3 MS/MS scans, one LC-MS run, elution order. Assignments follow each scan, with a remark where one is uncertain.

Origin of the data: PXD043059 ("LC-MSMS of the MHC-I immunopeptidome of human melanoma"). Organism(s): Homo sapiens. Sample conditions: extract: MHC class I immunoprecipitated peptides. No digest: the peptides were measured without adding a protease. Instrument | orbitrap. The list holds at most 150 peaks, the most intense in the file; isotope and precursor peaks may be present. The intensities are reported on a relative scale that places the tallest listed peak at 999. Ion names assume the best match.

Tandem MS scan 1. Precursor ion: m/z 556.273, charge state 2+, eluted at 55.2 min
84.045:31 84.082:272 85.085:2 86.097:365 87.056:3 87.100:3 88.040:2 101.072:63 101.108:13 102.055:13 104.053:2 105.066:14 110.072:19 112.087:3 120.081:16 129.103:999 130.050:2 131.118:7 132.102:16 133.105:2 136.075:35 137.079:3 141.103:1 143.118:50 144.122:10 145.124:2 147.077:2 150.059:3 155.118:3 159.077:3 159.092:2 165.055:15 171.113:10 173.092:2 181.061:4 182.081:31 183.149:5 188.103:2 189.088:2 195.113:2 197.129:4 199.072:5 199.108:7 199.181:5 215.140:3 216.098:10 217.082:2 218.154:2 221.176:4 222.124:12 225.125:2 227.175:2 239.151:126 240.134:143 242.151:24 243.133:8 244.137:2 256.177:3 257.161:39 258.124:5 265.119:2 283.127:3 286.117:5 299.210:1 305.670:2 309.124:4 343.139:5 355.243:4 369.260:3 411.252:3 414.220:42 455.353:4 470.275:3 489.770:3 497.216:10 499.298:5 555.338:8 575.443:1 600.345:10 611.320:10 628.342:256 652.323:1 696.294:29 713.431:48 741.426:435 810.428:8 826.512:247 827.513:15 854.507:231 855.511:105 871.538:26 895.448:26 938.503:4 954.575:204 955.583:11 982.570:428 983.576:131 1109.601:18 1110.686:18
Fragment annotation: no ion series assigned
Best match: no confident match

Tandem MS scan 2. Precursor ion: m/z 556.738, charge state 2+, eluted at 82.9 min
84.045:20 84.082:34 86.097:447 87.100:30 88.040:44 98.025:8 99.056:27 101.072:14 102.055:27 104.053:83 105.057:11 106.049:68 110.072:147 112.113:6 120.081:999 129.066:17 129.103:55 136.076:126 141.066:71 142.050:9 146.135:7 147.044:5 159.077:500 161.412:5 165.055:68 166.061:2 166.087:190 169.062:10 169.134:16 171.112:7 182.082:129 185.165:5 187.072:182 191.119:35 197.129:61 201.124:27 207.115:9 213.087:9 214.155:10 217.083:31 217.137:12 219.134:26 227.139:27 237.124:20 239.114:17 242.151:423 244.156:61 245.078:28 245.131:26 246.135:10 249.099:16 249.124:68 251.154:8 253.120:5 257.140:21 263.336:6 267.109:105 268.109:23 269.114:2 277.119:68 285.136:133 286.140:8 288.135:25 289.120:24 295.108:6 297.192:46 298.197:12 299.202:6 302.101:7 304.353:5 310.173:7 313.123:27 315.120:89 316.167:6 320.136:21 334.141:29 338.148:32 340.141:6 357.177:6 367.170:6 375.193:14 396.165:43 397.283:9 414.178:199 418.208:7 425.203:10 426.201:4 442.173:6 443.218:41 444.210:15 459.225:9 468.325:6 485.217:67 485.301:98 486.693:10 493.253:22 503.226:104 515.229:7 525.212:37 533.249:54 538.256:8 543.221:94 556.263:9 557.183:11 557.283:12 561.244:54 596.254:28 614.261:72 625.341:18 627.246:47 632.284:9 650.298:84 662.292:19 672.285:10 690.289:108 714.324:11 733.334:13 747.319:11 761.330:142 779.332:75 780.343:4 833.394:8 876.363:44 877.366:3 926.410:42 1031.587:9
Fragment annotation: [(84.045, "imm E-18"), (88.040, "a1"), (102.055, "imm E"), (110.072, "imm H"), (120.081, "imm F"), (159.077, "a2"), (166.087, "y1"), (169.062, "b2-18"), (187.072, "b2"), (237.124, "y2"), (239.114, "HE-28 internal"), (249.099, "HE-18 internal"), (249.124, "FE-28 internal"), (257.140, "FH-28 internal"), (267.109, "HE internal"), (277.119, "FE internal"), (285.136, "FH internal"), (286.140, "FH internal isotope"), (320.136, "HEA-18 internal"), (334.141, "b3"), (338.148, "HEA internal"), (396.165, "EFH-18 internal"), (414.178, "EFH internal"), (485.217, "y4-18"), (503.226, "y4"), (543.221, "EFHE internal"), (561.244, "FEFH internal"), (632.284, "y5-18"), (650.298, "y5"), (747.319, "b6"), (761.330, "y6-18"), (779.332, "y6"), (876.363, "b7"), (877.366, "b7 isotope"), (926.410, "y7")]
Best match: DAFEFHEAF 98%

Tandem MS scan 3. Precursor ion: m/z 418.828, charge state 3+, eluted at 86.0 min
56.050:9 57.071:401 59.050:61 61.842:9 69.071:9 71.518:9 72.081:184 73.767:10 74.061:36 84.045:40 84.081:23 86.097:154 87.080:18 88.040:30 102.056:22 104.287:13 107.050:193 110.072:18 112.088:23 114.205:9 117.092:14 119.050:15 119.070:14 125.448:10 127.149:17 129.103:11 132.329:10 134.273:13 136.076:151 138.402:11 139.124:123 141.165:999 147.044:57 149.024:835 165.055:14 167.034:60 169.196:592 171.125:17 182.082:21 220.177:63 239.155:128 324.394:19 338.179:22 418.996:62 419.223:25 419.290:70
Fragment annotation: no ion series assigned
Best match: none found